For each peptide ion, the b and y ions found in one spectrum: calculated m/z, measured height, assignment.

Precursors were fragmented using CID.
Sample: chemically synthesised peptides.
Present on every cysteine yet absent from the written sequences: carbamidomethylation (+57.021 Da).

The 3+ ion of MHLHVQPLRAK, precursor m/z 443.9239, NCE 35
135.057 1 b2(2+)
147.113 1 y1
187.629 1 y3(2+)
191.599 1 b3(2+)
218.150 1 y2
244.171 1 y4(2+)
260.128 2 b4(2+)
269.107 33 b2
292.698 18 y5(2+)
309.663 6 b5(2+)
356.727 5 y6(2+)
373.692 69 b6(2+)
374.251 30 y3
382.191 7 b3
406.261 11 y7(2+)
422.218 8 b7(2+)
474.791 16 y8(2+)
487.335 4 y4
519.250 19 b4
531.333 55 y9(2+)
556.811 2 b9(2+)
584.388 100 y5
592.329 4 b10(2+)
599.862 70 y10(2+)
618.318 19 b5
712.446 7 y6
746.377 6 b6
811.515 4 y7
843.429 1 b7
948.574 1 y8
1061.658 1 y9

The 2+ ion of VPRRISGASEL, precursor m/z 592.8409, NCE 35
197.128 3 b2
261.145 1 y2
348.177 3 y3
353.230 3 b3
355.227 4 b6(2+)
383.738 4 b7(2+)
416.730 1 y8(2+)
419.214 6 y4
419.256 6 b8(2+)
462.772 15 b9(2+)
476.235 2 y5
494.780 19 y9(2+)
509.331 15 b4
527.294 100 b10(2+)
543.307 13 y10(2+)
563.267 6 y6
622.415 2 b5
676.351 2 y7
709.447 1 b6
766.468 1 b7
832.452 10 y8
837.505 1 b8
924.537 2 b9
988.553 1 y9
1053.580 1 b10

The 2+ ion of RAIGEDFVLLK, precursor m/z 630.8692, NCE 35
228.146 1 b2
260.197 19 y2
310.213 1 y5(2+)
321.664 1 b6(2+)
341.230 1 b3
373.281 19 y3
395.198 4 b7(2+)
398.251 1 b4
444.732 15 b8(2+)
472.349 3 y4
501.274 7 b9(2+)
517.300 1 y9(2+)
527.294 7 b5
557.816 1 b10(2+)
619.418 38 y5
642.321 50 b6
734.445 5 y6
789.389 30 b7
863.487 1 y7
888.457 79 b8
920.509 2 y8
1001.541 100 b9
1033.593 2 y9
1104.630 4 y10
1114.625 57 b10

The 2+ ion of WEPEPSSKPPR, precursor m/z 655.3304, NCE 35
272.172 1 y2
292.679 1 y5(2+)
316.129 6 b2
336.195 1 y6(2+)
369.224 8 y3
384.722 29 y7(2+)
413.182 1 b3
449.243 1 y8(2+)
471.222 1 b8(2+)
497.769 100 y9(2+)
542.225 2 b4
562.291 2 y10(2+)
568.275 1 b10(2+)
584.352 2 y5
639.277 1 b5
671.383 1 y6
726.309 1 b6
768.436 28 y7
813.341 1 b7
897.479 1 y8
941.436 2 b8
994.532 29 y9
1038.489 1 b9
1123.574 1 y10
1135.542 1 b10

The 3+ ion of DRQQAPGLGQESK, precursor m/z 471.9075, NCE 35
147.113 1 y1
182.097 1 y3(2+)
200.601 1 b3(2+)
234.145 2 y2
246.127 1 y4(2+)
264.630 4 b4(2+)
272.135 1 b2
274.637 2 y5(2+)
300.148 45 b5(2+)
331.179 2 y6(2+)
348.675 3 b6(2+)
363.187 2 y3
377.186 5 b7(2+)
400.194 2 b3
408.217 100 y8(2+)
433.728 31 b8(2+)
443.735 6 y9(2+)
462.238 16 b9(2+)
491.246 3 y4
526.268 1 b10(2+)
528.253 10 b4
548.267 25 y5
571.794 1 y11(2+)
590.789 3 b11(2+)
599.290 48 b5
634.305 5 b12(2+)
649.844 1 y12(2+)
661.352 3 y6
696.342 1 b6
718.373 5 y7
753.364 2 b7
815.426 46 y8
866.448 1 b8
886.463 1 y9

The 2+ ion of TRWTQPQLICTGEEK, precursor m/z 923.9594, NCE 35
258.156 2 b2
276.155 6 y2
405.198 3 y3
444.235 5 b3
462.219 13 y4
475.237 1 y8(2+)
506.272 2 b8(2+)
539.266 1 y9(2+)
545.283 14 b4
563.267 24 y5
651.822 1 y11(2+)
673.342 88 b5
693.353 1 b11(2+)
702.345 1 y12(2+)
721.864 2 b12(2+)
723.298 78 y6
770.394 4 b6
795.385 5 y13(2+)
836.382 42 y7
850.907 6 b14(2+)
873.436 4 y14(2+)
898.453 26 b7
949.466 16 y8
1011.537 46 b8
1077.525 1 y9
1124.621 100 b9
1174.577 90 y10
1284.652 23 b10
1302.636 5 y11
1385.699 13 b11
1403.683 5 y12
1442.721 7 b12
1571.763 32 b13
1589.763 7 y13
1700.806 14 b14

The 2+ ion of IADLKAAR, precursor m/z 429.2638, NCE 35
175.119 6 y1
185.128 19 b2
223.148 3 y4(2+)
246.156 6 y2
271.171 1 b5(2+)
279.690 37 y5(2+)
300.155 54 b3
317.193 46 y3
337.203 96 y6(2+)
342.208 2 b7(2+)
372.722 100 y7(2+)
413.239 10 b4
445.288 60 y4
541.334 3 b5
558.372 51 y5
612.372 4 b6
673.399 78 y6
683.409 5 b7
744.436 16 y7